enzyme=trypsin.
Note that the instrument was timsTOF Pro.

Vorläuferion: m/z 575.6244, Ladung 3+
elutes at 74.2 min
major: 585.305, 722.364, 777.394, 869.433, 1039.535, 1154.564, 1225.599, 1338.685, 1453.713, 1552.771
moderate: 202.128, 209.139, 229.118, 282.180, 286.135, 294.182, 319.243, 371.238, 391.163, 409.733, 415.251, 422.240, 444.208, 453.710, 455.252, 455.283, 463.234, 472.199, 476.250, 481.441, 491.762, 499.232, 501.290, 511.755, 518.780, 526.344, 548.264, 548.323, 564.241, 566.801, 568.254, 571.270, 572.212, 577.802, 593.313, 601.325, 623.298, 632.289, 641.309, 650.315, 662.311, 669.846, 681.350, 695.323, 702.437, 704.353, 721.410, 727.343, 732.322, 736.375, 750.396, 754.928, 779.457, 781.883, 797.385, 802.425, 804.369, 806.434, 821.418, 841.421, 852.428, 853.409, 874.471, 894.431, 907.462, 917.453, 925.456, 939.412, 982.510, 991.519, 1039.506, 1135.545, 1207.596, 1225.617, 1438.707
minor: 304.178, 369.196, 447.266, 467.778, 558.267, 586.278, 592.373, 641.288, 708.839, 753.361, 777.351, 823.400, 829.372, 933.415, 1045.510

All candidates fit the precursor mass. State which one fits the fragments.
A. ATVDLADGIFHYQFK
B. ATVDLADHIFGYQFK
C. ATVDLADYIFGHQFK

Best fit: A
Matched b and y ions: 14 for A, 11 for B and 9 for C.

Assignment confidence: 0.99
Labelled peaks:
- y_2+, 294.182
- y_3+, 422.240
- y_4+, 585.305
- y_5+, 722.364
- y_6+, 869.433
- y_7+, 982.510
- y_7++, 491.762
- y_8+, 1039.535
- y_9+, 1154.564
- y_10+, 1225.599
- y_11+, 1338.685
- y_11++, 669.846
- y_12+, 1453.713
- y_13+, 1552.771
- y_8-NH3++, 511.755
- y_10-H2O+, 1207.596
- int. DL, 229.118